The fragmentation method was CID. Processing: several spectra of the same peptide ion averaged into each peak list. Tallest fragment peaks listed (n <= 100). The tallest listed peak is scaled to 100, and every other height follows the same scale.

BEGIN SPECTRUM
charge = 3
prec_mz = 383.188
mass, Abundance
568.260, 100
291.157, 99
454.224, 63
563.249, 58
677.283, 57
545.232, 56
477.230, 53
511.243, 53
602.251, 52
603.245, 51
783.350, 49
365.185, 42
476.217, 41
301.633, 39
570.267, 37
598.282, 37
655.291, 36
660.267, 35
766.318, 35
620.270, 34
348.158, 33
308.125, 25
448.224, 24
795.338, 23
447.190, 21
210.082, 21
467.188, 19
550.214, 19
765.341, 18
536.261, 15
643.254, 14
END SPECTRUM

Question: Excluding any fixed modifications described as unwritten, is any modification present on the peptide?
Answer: Negative.

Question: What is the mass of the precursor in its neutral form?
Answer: (m/z − 1.00728) × 3 = 1146.542 Da.

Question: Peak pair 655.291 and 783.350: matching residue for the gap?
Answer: Difference 128.059, in line with glutamine (Q) (residue mass 128.059).

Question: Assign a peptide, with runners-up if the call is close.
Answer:
1) QVHQSGGYGSK, very high

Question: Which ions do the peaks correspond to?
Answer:
568.260  y6
291.157  y3
454.224  y4
563.249  b5-17
677.283  b7-17
511.243  y5
783.350  y8
365.185  b3
476.217  b4-17
655.291  y7
766.318  y8-17
620.270  b6-17
348.158  b3-17
765.341  y8-18

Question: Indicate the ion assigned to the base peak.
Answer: m/z: 568.260 | Ion: y6 | Description: the last 6 residues (GGYGSK), charge 1+

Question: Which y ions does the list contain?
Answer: y3, y4, y5, y6, y7 and y8.

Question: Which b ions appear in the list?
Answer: b3.